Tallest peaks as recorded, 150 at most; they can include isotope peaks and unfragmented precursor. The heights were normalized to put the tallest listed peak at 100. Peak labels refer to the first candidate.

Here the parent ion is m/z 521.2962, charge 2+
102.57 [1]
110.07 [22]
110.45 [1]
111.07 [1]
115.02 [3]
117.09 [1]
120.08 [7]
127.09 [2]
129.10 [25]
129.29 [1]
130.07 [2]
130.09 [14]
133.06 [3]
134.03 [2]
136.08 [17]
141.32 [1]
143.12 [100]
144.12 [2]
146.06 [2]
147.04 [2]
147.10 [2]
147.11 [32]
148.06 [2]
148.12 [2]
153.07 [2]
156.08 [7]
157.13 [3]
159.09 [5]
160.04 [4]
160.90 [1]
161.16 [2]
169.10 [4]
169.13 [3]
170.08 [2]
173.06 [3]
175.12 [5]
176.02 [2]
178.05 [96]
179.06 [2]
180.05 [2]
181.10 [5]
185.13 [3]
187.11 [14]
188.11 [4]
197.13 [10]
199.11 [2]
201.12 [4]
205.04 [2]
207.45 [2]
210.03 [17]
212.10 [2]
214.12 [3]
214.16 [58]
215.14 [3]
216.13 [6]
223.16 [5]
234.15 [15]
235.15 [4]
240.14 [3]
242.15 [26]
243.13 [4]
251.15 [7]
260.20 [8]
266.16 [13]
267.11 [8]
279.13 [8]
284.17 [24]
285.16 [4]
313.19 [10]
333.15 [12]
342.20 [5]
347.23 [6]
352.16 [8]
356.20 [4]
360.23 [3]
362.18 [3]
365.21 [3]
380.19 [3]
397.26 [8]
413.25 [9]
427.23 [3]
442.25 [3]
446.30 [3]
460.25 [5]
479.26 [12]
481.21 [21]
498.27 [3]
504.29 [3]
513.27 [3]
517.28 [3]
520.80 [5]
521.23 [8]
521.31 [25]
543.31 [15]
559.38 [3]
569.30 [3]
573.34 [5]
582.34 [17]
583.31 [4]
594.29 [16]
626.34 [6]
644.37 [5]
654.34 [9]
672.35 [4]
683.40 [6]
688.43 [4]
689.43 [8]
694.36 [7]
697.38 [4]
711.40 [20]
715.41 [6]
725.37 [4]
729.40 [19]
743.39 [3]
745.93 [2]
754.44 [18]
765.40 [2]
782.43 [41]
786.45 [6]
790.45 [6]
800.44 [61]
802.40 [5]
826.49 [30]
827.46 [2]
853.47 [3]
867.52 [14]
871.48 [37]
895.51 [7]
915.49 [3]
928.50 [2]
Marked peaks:
ion	m/z
y1 +K	147.11
y2 +H	284.17
y3 +L	397.26
y5 +GQ	582.34
y6 +F	729.40
y6++	365.21
y7 +A	800.44
y8 +A	871.48
b2 +(cam)-LA	242.15
b3 +A	313.19
b4 +F	460.25
b5 +G	517.28
y1-H2O	129.10
y1-NH3	130.09
y2-H2O	266.16
b4-H2O	442.25
a1	143.12
a2	214.16
imm(H)	110.07
imm(F)	120.08
imm(H) isotope	111.07
a1 isotope	144.12
y1 isotope	148.12
Sequence: (cam)-LAAFGQLHK 70%; alternatively something unlisted 30%

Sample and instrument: Species sampled: Mus musculus. Experimental condition: strain: EGFP-SSC cell line; material: spermatogonial stem cell lysate; time: 48 h differentiation co-culture; extract: biotin-streptavidin peptide pull-down, on-bead digest. The enzyme used for digestion was trypsin. The mass spectrometer was Orbitrap Fusion Lumos. Fragments with a clear isotope pattern were recalculated as singly charged ions.